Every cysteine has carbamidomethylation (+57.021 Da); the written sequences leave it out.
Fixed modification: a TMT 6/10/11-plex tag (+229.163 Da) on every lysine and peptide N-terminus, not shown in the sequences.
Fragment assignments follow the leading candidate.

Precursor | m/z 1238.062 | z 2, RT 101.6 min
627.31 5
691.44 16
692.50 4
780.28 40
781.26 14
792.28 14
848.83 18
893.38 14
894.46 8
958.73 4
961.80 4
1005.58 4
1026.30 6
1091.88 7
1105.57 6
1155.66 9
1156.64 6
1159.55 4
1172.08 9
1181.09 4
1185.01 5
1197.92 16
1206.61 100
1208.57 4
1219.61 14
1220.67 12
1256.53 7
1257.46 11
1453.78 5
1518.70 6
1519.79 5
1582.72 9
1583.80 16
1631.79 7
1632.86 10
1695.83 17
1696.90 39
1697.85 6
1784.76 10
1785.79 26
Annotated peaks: b(4) at 691.44 | b(4) 13C at 692.50 | y(6) at 780.28 | y(6) 13C at 781.26 | y(7) at 893.38 | y(7) 13C at 894.46 | b(8) at 1105.57 | y(9) at 1159.55 | b(9) at 1219.61 | b(9) 13C at 1220.67 | y(10) at 1256.53 | b(11) at 1453.78 | b(12) at 1582.72 | b(13) at 1695.83 | y(15) at 1784.76
Matches:
#1 QM[Oxidation]SVPGIFNPHEIPEEMCD: 99%
Modified residues: oxidation on M2 | Formula: C103[13C]4H164N25[15N]O35S3 | Calculated monoisotopic mass: 2474.1119 Da | Matched intensity: 35% | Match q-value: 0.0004 | Neutral mass: 2474.109 Da | Stretches of unproven order: Q1-V4, P5-F8, P14-D19

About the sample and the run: The sample was prepared from Homo sapiens. Sample conditions: fraction: 17. The digest was prepared with trypsin. Spectra were recorded on Orbitrap Fusion Lumos using CID fragmentation. Fragment tolerance: 0.5 m/z.